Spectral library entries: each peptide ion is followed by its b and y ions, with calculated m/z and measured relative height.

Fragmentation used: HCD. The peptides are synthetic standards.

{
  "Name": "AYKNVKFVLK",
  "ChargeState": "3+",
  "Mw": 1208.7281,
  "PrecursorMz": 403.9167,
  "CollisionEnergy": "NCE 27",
  "peakList": {"147.113": [42, "y1"], "235.108": [11, "b2"], "253.670": [5, "y4++"], "260.197": [24, "y2"], "317.718": [3, "y5++"], "352.708": [4, "b6++"], "359.265": [11, "y3"], "424.274": [13, "y7++"], "426.242": [11, "b7++"], "475.777": [10, "b8++"], "477.246": [10, "b4"], "488.321": [100, "y8++"], "506.334": [39, "y4"], "532.319": [4, "b9++"], "569.853": [83, "y9++"], "576.314": [14, "b5"], "634.429": [9, "y5"], "704.409": [6, "b6"], "733.497": [7, "y6"], "847.540": [29, "y7"], "851.477": [3, "b7"], "950.546": [6, "b8"]}
}

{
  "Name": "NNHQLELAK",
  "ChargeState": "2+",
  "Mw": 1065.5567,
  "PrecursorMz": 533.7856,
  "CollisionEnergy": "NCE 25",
  "peakList": {"147.113": [48, "y1"], "218.150": [22, "y2"], "229.093": [22, "b2"], "331.234": [19, "y3"], "366.152": [18, "b3"], "368.672": [3, "b6++"], "419.743": [100, "y7++"], "425.214": [2, "b7++"], "460.277": [13, "y4"], "460.733": [2, "b8++"], "476.764": [28, "y8++"], "494.211": [15, "b4"], "573.361": [15, "y5"], "607.295": [9, "b5"], "701.419": [32, "y6"], "736.337": [22, "b6"], "838.478": [40, "y7"], "849.421": [18, "b7"], "920.458": [22, "b8"]}
}

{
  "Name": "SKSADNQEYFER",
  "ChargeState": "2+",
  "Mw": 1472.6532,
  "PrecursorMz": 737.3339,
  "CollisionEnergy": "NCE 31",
  "peakList": {"175.119": [17, "y1"], "216.134": [46, "b2"], "303.166": [11, "b3"], "304.162": [8, "y2"], "374.203": [6, "b4"], "451.230": [14, "y3"], "489.230": [13, "b5"], "586.254": [2, "y9++"], "603.273": [3, "b6"], "614.293": [20, "y4"], "629.770": [1, "y10++"], "693.818": [13, "y11++"], "731.332": [2, "b7"], "743.336": [18, "y5"], "860.374": [3, "b8"], "871.394": [14, "y6"], "985.437": [41, "y7"], "1023.438": [2, "b9"], "1100.464": [29, "y8"], "1170.506": [2, "b10"], "1171.501": [31, "y9"], "1258.533": [100, "y10"], "1299.549": [2, "b11"]}
}

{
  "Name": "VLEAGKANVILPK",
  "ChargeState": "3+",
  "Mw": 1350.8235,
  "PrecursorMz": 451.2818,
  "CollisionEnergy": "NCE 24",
  "peakList": {"147.113": [3, "y1"], "213.160": [21, "b2"], "244.166": [31, "y2"], "342.202": [2, "b3"], "357.250": [6, "y3"], "392.222": [1, "b8++"], "413.239": [1, "b4"], "441.792": [2, "y8++"], "470.303": [9, "y9++"], "505.821": [31, "y10++"], "569.402": [1, "y5"], "570.343": [100, "y11++"], "598.356": [1, "b6"], "626.885": [36, "y12++"], "683.445": [3, "y6"], "754.482": [8, "y7"], "783.436": [4, "b8"], "939.599": [2, "y9"], "995.588": [1, "b10"], "1010.636": [3, "y10"]}
}

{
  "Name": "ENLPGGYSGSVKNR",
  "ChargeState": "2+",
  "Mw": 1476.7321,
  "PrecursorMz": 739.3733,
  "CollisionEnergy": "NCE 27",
  "peakList": {"175.119": [1, "y1"], "244.093": [26, "b2"], "289.162": [2, "y2"], "357.177": [9, "b3"], "417.257": [2, "y3"], "484.251": [1, "y9++"], "512.762": [1, "y10++"], "516.325": [1, "y4"], "561.289": [100, "y11++"], "568.273": [1, "b6"], "603.357": [1, "y5"], "617.831": [16, "y12++"], "660.379": [3, "y6"], "674.852": [2, "y13++"], "747.411": [8, "y7"], "910.474": [3, "y8"], "967.496": [3, "y9"], "1024.517": [6, "y10"], "1061.490": [1, "b11"], "1121.570": [43, "y11"], "1189.585": [1, "b12"], "1234.654": [1, "y12"]}
}

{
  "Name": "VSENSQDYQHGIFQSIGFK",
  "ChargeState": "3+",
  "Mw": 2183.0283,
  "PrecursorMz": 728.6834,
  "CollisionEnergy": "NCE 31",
  "peakList": {"147.113": [22, "y1"], "187.108": [59, "b2"], "294.181": [20, "y2"], "316.150": [7, "b3"], "351.203": [63, "y3"], "413.727": [4, "y7++"], "430.193": [8, "b4"], "464.287": [16, "y4"], "551.319": [30, "y5"], "567.309": [22, "y10++"], "631.338": [6, "y11++"], "679.377": [18, "y6"], "712.870": [30, "y12++"], "760.311": [4, "b7"], "770.383": [51, "y13++"], "826.446": [60, "y7"], "834.412": [23, "y14++"], "877.928": [78, "y15++"], "934.950": [76, "y16++"], "939.530": [8, "y8"], "996.551": [53, "y9"], "999.471": [67, "y17++"], "1042.987": [100, "y18++"], "1133.610": [32, "y10"], "1261.669": [11, "y11"], "1424.732": [8, "y12"], "1539.759": [8, "y13"]}
}

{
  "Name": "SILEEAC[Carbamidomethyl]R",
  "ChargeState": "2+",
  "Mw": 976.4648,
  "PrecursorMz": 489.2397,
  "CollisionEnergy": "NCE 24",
  "peakList": {"175.119": [10, "y1"], "201.123": [76, "b2"], "314.207": [19, "b3"], "335.150": [7, "y2"], "389.182": [59, "y6++"], "406.187": [17, "y3"], "443.250": [6, "b4"], "445.724": [4, "y7++"], "535.229": [40, "y4"], "664.272": [54, "y5"], "777.356": [100, "y6"]}
}

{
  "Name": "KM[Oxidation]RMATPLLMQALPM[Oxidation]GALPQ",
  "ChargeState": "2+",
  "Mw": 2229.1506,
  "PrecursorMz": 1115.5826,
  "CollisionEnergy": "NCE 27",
  "peakList": {"147.076": [9, "y1"], "244.129": [86, "y2"], "357.213": [12, "y3"], "694.864": [5, "b12++"], "729.360": [32, "y7"], "735.364": [8, "b6"], "873.450": [7, "b15++"], "901.961": [5, "b16++"], "937.480": [37, "b17++"], "945.501": [4, "b8"], "994.022": [100, "b18++"], "1042.548": [9, "b19++"], "1058.585": [5, "b9"], "1189.625": [6, "b10"], "1317.684": [5, "b11"], "1388.721": [7, "b12"], "1501.805": [33, "b13"], "1987.036": [13, "b18"]}
}

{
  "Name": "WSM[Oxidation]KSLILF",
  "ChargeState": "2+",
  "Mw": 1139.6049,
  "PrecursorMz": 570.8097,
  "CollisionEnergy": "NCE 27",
  "peakList": {"166.086": [54, "y1"], "274.119": [6, "b2"], "279.170": [96, "y2"], "375.186": [4, "b6++"], "392.254": [2, "y3"], "421.154": [4, "b3"], "431.728": [16, "b7++"], "488.270": [9, "b8++"], "549.249": [5, "b4"], "636.281": [4, "b5"], "720.465": [4, "y6"], "749.365": [28, "b6"], "862.449": [100, "b7"], "867.501": [9, "y7"], "954.533": [16, "y8"], "975.533": [19, "b8"]}
}

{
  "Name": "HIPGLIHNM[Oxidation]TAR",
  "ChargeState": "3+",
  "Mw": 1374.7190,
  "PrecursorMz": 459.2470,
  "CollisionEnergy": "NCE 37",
  "peakList": {"175.119": [21, "y1"], "246.156": [16, "y2"], "251.150": [100, "b2"], "347.204": [11, "y3"], "348.203": [2, "b3"], "373.174": [27, "y6++"], "405.224": [8, "b4"], "429.716": [5, "y7++"], "486.258": [2, "y8++"], "494.239": [5, "y4"], "514.769": [7, "y9++"], "515.269": [4, "b9++"], "518.309": [18, "b5"], "563.295": [11, "y10++"], "608.282": [27, "y5"], "631.393": [3, "b6"], "745.341": [29, "y6"], "858.425": [8, "y7"], "971.509": [1, "y8"], "1028.531": [4, "y9"], "1029.530": [3, "b9"]}
}

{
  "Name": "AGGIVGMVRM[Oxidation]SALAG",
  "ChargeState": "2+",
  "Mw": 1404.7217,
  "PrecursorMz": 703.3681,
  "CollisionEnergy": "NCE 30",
  "peakList": {"129.066": [4, "b2"], "147.076": [20, "y2"], "186.087": [20, "b3"], "260.160": [9, "y3"], "299.171": [81, "b4"], "398.240": [26, "b5"], "538.273": [15, "b11++"], "573.792": [8, "b12++"], "721.366": [10, "y7"], "820.435": [16, "y8"], "951.475": [14, "y9"], "1008.497": [100, "y10"], "1107.565": [63, "y11"], "1146.576": [44, "b12"], "1259.660": [11, "b13"]}
}

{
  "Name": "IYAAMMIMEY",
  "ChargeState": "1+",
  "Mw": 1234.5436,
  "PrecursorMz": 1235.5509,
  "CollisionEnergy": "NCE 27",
  "peakList": {"348.192": [15, "b3"], "419.229": [20, "b4"], "442.164": [9, "y3"], "550.269": [75, "b5"], "681.310": [100, "b6"], "794.394": [40, "b7"], "925.434": [11, "b8"]}
}

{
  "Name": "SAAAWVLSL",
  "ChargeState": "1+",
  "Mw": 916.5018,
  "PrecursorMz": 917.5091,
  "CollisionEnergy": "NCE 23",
  "peakList": {"219.134": [1, "y2"], "230.114": [2, "b3"], "301.151": [12, "b4"], "332.218": [2, "y3"], "431.286": [5, "y4"], "487.230": [44, "b5"], "586.298": [100, "b6"], "617.366": [10, "y5"], "688.403": [3, "y6"], "699.382": [66, "b7"], "759.440": [2, "y7"], "786.414": [34, "b8"]}
}